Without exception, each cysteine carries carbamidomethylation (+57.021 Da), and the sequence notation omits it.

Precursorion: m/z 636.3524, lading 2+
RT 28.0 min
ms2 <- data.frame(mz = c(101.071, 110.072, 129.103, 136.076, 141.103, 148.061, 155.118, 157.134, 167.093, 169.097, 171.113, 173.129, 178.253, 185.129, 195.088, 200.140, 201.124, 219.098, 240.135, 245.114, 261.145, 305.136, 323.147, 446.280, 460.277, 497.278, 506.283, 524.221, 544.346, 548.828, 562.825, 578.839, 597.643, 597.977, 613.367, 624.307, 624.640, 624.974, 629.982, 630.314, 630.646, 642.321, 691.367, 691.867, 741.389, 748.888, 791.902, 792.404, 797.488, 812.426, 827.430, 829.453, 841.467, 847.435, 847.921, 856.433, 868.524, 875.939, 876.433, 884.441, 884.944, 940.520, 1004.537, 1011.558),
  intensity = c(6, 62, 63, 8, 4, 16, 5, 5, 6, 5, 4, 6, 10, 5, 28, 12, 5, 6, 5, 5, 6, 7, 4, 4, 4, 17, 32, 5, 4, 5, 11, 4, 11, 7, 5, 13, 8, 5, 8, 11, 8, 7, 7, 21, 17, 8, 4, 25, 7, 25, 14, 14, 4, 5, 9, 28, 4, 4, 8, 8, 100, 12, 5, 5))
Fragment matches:
101.071 imm(Q)
148.061 y1
261.145 y2
460.277 y4
497.278 b9-H2O^2
506.283 b9^2
562.825 b10^2
578.839 y10^2
624.307 b5-H2O
642.321 b5
741.389 b6
812.426 b7
940.520 b8
1011.558 b9
Best candidate: DREQLVAKALE, secure
Modified residues: none; Calculated mass: 1270.6881 Da; Precursor error: +1.7 ppm; Matched intensity: 22%; Backbone bonds with an ion: 7 of 10; Protein: Dehydrogenase/reductase SDR family member 2, mitochondrial (DHRS2, Q13268); Protein positions: 99-109; Observed mass: 1270.690 Da; Order taken from the database: R2-L5

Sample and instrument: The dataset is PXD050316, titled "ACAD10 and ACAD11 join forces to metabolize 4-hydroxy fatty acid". The sample derives from Homo sapiens. Conditions of this sample: material: cell lysate affinity pull-down; extract: anti-HA pull-down. enzyme=Glu-C. The spectra come from Orbitrap Fusion Lumos, and fragmentation was by HCD.